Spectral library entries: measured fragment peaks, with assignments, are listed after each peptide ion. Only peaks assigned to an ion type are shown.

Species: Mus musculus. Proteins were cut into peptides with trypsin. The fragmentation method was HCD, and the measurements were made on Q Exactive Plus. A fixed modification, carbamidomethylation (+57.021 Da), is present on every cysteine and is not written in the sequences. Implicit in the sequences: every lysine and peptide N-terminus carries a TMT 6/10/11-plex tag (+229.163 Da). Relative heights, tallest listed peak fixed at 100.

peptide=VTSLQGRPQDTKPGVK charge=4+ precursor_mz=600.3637
101.071 | 7% Imm-Q
226.118 | 6% int PQ
230.169 | 100% whole tag
301.243 | 18% a1
315.211 | 5% y4^2
329.237 | 24% b1
376.274 | 25% y1
430.285 | 8% b2
459.311 | 6% int TK
486.294 | 25% b7^2
493.840 | 6% y5^2
499.306 | 6% b3-H2O
517.317 | 21% b3
532.365 | 7% y3
544.364 | 55% y6^2
590.680 | 9% b12^3
596.112 | 7% precursor-NH3^4
629.416 | 64% y4
656.362 | 43% b10^2
665.907 | 5% y8^2
690.737 | 12% y15^3
691.073 | 18% y15^3+i
714.432 | 39% y9^2
758.457 | 10% b5
799.447 | 8% int PQDTK
815.479 | 5% b6
954.552 | 6% b7-NH3
Reliability: 0.99

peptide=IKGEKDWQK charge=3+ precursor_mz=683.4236
101.071 | 3% Imm-Q
230.169 | 100% whole tag
315.258 | 5% a1
343.253 | 8% b1
376.274 | 28% y1
504.332 | 5% y2
677.421 | 3% precursor-H2O^3
679.931 | 27% b6^2
690.410 | 21% y3
700.512 | 3% b2
886.572 | 4% b4
Reliability: 0.99